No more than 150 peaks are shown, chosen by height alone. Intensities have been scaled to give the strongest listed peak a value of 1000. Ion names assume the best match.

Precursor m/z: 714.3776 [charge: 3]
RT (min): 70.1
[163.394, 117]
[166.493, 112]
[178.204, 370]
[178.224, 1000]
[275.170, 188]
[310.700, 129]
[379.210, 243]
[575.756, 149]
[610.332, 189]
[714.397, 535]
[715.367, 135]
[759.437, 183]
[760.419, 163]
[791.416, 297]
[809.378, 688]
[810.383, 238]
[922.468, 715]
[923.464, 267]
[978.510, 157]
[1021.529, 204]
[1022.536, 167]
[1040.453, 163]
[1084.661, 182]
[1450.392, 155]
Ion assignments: y2 = 275.170, y8 = 809.378, y9 = 922.468, y10 = 1021.529, b4 = 379.210, b8 = 791.416, b11²⁺ = 610.332, y8+i = 810.383, y9+i = 923.464, y10+i = 1022.536
Putative peptide: ALGHPAMLSK(+114.04)VLGGSFADQK
Conf.: good, 90%
Runners-up: n/a
Molecular formula: C94H153N27O28S | Calculated monoisotopic mass: 2140.1099 Da | Mass error: +0.5 ppm | Explained intensity: 47% | Protein: Ubiquitin carboxyl-terminal hydrolase 9X (USP9X, Q93008) | Location: 1703-1722 | Observed mass: 2140.111 Da

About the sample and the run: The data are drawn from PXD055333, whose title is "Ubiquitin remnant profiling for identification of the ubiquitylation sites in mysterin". Sample origin: Homo sapiens. Experimental condition: strain: HEK293T; material: cells; genotype: mysterin wild type overexpression; extract: K-ε-GG ubiquitin remnant peptide enrichment. The proteins underwent trypsin digestion. Spectra were acquired by HCD fragmentation; the instrument was Orbitrap Fusion Lumos.